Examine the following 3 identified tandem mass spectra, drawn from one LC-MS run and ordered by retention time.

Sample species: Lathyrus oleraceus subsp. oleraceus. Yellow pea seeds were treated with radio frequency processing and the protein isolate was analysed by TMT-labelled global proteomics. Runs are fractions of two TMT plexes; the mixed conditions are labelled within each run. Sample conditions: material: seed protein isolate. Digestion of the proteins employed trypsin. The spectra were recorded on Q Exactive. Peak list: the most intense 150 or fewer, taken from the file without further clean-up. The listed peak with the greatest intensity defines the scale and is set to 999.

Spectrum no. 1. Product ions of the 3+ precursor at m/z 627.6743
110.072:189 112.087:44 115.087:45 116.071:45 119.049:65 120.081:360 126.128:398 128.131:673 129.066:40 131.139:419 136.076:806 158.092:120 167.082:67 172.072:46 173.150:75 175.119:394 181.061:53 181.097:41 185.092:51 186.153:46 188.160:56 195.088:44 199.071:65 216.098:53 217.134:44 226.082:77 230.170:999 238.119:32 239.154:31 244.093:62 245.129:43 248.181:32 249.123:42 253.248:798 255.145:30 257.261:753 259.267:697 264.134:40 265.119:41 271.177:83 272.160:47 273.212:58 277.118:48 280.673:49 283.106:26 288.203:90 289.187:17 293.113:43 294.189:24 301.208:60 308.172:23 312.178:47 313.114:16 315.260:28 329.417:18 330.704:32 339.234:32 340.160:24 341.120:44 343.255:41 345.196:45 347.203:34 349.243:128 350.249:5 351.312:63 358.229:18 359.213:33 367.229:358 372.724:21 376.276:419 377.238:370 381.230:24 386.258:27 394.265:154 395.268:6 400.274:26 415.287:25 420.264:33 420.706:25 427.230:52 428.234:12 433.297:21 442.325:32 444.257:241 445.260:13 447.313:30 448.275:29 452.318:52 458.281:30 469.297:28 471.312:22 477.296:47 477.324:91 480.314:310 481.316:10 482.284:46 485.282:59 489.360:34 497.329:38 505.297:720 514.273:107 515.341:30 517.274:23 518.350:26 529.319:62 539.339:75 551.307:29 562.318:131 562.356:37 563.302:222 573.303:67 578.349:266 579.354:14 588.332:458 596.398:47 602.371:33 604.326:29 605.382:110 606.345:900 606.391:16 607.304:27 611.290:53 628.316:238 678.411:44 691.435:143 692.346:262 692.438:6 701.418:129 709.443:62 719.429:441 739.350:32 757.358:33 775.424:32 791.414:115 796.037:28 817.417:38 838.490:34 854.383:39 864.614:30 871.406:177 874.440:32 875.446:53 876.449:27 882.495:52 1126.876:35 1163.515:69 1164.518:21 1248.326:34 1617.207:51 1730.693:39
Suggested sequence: (tmt)-HIPTTLDGPFEPATR
P(correct): 0.99
Precursor error: +0.8 ppm
From protein: Purple acid phosphatase (KIW84_011805, A0A9D5GVQ9)
Residues the ladder does not order: T5-D7, P9-F10, A13-T14
Fragment matches: 175.119 y(1), 347.203 y(3), 444.257 y(4), 573.303 y(5), 817.417 y(7), 874.440 y(8), 367.229 b(1), 480.314 b(2), 289.187 b(3)^2, 678.411 b(4), 158.092 y(1)-17, 427.230 y(4)-17, 692.346 y(13)-18^2, 330.704 b(4)-18^2, 381.230 b(5)-18^2, 339.234 a(1), 452.318 a(2), 110.072 imm. H, 112.087 imm. R-17, 120.081 imm. F, 230.170 tag ion, 126.128 reporter ion, 128.131 reporter ion, 131.139 reporter ion, 428.234 y(4)-17 13C, 445.260 y(4) 13C, 481.316 b(2) 13C

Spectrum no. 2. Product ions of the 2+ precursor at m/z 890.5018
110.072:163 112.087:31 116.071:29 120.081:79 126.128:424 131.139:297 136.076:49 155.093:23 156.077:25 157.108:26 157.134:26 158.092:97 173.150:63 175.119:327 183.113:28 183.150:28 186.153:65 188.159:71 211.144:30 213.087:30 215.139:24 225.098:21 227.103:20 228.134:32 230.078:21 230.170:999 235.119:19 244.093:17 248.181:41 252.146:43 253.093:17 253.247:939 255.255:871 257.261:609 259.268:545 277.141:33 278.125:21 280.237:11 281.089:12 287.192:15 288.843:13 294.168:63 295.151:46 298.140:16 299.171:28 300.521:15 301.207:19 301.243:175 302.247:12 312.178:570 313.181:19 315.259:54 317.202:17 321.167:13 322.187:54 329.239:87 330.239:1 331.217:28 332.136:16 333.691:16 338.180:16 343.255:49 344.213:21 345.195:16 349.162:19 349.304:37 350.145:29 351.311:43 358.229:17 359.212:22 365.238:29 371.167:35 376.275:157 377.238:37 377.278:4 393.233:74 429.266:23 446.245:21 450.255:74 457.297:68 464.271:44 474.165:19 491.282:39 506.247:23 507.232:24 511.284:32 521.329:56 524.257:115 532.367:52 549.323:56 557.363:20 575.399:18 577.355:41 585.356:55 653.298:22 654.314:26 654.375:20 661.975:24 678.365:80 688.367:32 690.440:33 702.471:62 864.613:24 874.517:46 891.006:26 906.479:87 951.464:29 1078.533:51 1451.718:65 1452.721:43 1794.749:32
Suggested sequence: (tmt)-YGVELDGDGLGVK(tmt)
P(correct): 0.90
Precursor error: +4.0 ppm
From protein: Malate synthase (KIW84_045377, A0A9D4XIW6)
Residues the ladder does not order: L5-D6, G7-D8, G9-L10, G11-V12
Fragment matches: 376.275 y(1), 532.367 y(3), 702.471 y(5), 874.517 y(7), 393.233 b(1), 450.255 b(2), 549.323 b(3), 678.365 b(4), 906.479 b(6), 1078.533 b(8), 365.238 a(1), 521.329 a(3), 136.076 imm. Y, 230.170 tag ion, 126.128 reporter ion, 131.139 reporter ion, 377.278 y(1) 13C

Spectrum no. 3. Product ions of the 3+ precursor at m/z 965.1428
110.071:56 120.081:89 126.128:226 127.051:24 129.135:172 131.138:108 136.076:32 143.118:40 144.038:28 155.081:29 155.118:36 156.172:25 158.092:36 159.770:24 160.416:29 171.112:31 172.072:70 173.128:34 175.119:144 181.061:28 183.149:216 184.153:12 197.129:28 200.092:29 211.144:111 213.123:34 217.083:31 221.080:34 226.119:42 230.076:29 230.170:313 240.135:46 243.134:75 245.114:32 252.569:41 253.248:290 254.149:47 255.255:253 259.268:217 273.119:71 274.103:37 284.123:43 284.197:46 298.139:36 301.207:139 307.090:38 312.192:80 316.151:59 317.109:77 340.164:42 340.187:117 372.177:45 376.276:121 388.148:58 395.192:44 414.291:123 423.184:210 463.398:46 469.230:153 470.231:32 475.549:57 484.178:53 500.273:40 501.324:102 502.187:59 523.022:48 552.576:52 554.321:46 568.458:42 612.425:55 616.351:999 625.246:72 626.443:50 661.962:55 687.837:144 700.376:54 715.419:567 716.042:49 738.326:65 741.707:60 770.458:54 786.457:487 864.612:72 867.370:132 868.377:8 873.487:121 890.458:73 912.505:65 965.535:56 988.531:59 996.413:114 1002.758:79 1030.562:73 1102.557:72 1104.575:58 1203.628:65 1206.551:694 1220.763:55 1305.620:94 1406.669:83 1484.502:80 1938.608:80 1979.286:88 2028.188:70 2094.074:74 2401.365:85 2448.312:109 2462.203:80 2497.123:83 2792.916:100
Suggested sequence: [+229.1629]-ALSDVASGGDTNGLTVPIEELSDVC[+45.9877]R
P(correct): 0.90
From protein: Transportin mos14 (KIW84_041760, A0A9D4X963)
Fragment matches: 175.119 y(1), 423.184 y(3), 625.246 y(5), 738.326 y(6), 867.370 y(7), 996.413 y(8), 1206.551 y(10), 1305.620 y(11), 1406.669 y(12), 301.207 b(1), 414.291 b(2), 501.324 b(3), 616.351 b(4), 715.419 b(5), 786.457 b(6), 873.487 b(7), 1102.557 b(10), 158.092 y(1)-17, 307.090 y(2)-17, 912.505 b(8)-18, 143.118 int. VA-28, 171.112 int. VA, 172.072 int. NG, 183.149 int. PI-28, 197.129 int. VP, 211.144 int. PI, 217.083 int. DT, 230.076 int. GGD, 243.134 int. IE, 273.119 int. TNG, 274.103 int. GDT, 298.139 int. LSD-18, 316.151 int. LSD, 317.109 int. SGGD, 340.187 int. PIE, 372.177 int. IEE, 388.148 int. GDTN, 469.230 int. PIEE, 230.170 tag ion, 126.128 reporter ion, 129.135 reporter ion, 131.138 reporter ion, 184.153 int. PI-28 13C, 470.231 int. PIEE 13C, 868.377 y(7) 13C